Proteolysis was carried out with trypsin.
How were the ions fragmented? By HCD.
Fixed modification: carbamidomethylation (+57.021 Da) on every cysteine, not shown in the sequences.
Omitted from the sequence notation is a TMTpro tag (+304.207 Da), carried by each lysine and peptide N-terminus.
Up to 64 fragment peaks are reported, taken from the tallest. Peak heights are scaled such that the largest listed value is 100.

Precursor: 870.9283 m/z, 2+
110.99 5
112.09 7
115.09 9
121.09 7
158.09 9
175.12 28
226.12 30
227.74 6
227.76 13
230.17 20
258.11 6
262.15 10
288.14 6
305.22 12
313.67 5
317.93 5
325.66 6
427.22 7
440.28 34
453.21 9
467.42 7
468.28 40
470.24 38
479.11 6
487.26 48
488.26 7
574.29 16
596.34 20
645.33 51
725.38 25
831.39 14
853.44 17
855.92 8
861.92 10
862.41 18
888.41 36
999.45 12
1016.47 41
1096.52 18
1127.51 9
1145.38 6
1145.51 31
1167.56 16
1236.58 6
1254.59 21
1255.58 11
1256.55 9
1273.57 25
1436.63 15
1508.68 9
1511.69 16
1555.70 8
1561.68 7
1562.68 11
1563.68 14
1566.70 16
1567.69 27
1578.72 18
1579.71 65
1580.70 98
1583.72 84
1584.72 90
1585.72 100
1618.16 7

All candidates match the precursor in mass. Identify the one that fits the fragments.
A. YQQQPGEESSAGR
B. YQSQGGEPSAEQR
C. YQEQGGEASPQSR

C, which is YQEQGGEASPQSR. Tally of matched b and y ions: 5 for A, 5 for B and 17 for C.

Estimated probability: 99%
Peak assignments: 112.09 -> immonium R-NH3, 158.09 -> y1-NH3, 175.12 -> y1, 226.12 -> internal PQ, 258.11 -> internal QE, 262.15 -> y2, 305.22 -> tag ion, 440.28 -> a1, 468.28 -> b1, 470.24 -> y4-NH3, 487.26 -> y4, 574.29 -> y5, 596.34 -> b2, 645.33 -> y6, 725.38 -> b3, 831.39 -> y8, 853.44 -> b4, 861.92 -> precursor-H2O^2, 862.41 -> precursor-NH3^2, 888.41 -> y9, 999.45 -> y10-NH3, 1016.47 -> y10, 1096.52 -> b7, 1127.51 -> y11-H2O, 1145.51 -> y11, 1167.56 -> b8, 1236.58 -> b9-H2O, 1254.59 -> b9, 1256.55 -> y12-NH3, 1273.57 -> y12